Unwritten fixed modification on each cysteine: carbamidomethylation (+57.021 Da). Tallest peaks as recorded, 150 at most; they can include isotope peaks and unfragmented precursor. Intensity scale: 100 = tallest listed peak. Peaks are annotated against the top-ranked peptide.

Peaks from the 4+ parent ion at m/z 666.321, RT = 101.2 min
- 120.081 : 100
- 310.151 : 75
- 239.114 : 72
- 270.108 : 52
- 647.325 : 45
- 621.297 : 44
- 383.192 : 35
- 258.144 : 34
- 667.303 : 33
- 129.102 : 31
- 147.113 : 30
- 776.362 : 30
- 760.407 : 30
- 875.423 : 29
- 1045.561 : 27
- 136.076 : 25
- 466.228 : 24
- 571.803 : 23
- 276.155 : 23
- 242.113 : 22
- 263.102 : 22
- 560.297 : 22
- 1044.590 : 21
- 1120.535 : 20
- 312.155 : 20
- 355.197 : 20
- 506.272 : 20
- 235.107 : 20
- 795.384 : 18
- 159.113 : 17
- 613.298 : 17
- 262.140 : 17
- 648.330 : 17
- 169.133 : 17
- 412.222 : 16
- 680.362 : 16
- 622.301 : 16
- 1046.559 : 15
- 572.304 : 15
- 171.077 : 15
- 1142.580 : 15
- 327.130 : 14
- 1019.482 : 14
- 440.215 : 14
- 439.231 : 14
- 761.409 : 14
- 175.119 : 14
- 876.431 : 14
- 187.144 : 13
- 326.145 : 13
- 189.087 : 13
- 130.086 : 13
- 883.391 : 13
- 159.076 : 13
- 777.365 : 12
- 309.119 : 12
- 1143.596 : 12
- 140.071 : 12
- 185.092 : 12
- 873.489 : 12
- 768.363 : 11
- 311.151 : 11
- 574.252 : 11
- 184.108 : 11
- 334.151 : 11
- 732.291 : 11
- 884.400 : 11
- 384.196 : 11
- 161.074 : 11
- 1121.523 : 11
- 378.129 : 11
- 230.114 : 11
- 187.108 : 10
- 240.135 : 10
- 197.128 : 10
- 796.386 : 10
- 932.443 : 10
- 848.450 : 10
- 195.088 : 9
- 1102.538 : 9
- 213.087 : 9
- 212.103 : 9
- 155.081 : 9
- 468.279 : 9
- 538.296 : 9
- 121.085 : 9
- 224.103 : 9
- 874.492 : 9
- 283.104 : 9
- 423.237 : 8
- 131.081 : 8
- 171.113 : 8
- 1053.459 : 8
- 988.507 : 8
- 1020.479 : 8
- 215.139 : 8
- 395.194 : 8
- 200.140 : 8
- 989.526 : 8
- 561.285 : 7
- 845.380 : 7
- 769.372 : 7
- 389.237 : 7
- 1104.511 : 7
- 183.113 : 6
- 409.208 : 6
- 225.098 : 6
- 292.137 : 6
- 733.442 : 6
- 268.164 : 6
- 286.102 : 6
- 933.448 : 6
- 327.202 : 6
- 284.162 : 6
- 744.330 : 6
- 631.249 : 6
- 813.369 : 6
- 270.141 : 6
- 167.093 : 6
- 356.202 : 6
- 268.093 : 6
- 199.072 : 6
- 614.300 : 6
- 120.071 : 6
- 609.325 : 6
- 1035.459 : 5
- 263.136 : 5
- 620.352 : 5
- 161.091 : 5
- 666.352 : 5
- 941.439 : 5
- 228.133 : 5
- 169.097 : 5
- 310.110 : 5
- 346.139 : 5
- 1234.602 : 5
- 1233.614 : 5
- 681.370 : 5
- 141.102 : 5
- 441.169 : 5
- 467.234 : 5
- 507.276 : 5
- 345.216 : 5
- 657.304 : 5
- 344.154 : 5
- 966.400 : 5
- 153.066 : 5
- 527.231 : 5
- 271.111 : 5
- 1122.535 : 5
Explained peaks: 147.113 is y1+ +K; 276.155 is y2+ +E; 389.237 is y3+ +I; 609.325 is y5+ +GY; 680.362 is y6+ +A; 795.384 is y7+ +D; 932.443 is y8+ +H; 1019.482 is y9+ +S; 1120.535 is y10+ +T; 1233.614 is y11+ +I; 239.114 is b2+ +TH; 310.151 is b3+ +A; 506.272 is b5+ +PV; 621.297 is b6+ +D; 768.363 is b7+ +F; 883.391 is b8+ +D; 129.102 is y1-H2O+; 130.086 is y1-NH3+; 258.144 is y2-H2O+; 292.137 is b3-H2O+; 1053.459 is b10-H2O+; 527.231 is b10-H2O++; 268.164 is APV internal; 312.155 is PVD internal; 326.145 is TSH internal; 378.129 is DFD internal; 383.192 is APVD internal; 439.231 is ITSH internal; 441.169 is TSHD internal; 574.252 is PVDFD internal; 120.081 is imm. F; 136.076 is imm. Y; 121.085 is imm. F isotope; 311.151 is b3+ isotope; 384.196 is APVD internal isotope; 507.276 is b5+ isotope; 622.301 is b6+ isotope; 681.370 is y6+ isotope; 769.372 is b7+ isotope; 796.386 is y7+ isotope; 884.400 is b8+ isotope; 933.448 is y8+ isotope; 1020.479 is y9+ isotope
Putative peptide: THAPVDFDTSVASTITSHDAGYIEK (99%)
Modified residues: none
Molecular formula: C116H176N30O42
Theoretical neutral mass: 2661.2558 Da
Intensity explained: 40%
Bonds covered: 16 of 24
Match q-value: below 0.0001
Observed mass: 2661.255 Da
Order not fixed by the main ion series: T1-H2, P4-V5, T9-T14, G21-Y22

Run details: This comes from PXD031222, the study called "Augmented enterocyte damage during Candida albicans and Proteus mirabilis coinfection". The study covers Candida albicans and Proteus mirabilis HI4320. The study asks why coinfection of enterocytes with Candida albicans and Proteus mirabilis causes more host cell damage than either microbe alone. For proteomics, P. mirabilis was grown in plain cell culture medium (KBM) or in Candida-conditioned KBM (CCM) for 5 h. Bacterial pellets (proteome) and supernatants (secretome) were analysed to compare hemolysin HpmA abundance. Conditions of this sample: strain: HI4320; medium: KBM cell culture medium; treatment: none (unconditioned medium); time: 5 h. Proteins were subjected to digestion with trypsin. The mass spectrometer was Q Exactive HF.